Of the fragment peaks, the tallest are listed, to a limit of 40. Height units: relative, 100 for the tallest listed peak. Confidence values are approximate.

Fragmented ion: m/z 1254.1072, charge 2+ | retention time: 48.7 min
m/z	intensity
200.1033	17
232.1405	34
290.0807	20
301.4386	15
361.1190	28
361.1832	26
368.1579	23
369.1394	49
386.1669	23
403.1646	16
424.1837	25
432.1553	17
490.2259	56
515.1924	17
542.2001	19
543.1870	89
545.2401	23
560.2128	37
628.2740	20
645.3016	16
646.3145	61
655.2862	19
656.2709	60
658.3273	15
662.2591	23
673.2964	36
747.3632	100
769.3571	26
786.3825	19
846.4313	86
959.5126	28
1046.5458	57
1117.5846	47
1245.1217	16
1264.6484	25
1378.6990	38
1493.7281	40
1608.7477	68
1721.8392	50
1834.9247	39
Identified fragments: none
Match: no peptide assigned
Measured neutral mass: 2506.200 Da

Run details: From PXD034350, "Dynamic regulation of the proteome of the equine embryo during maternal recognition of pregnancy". Derived from Equus caballus. Sample details: material: embryo (conceptus). The proteins had been digested by trypsin. Spectra from Q Exactive HF, fragmentation method HCD.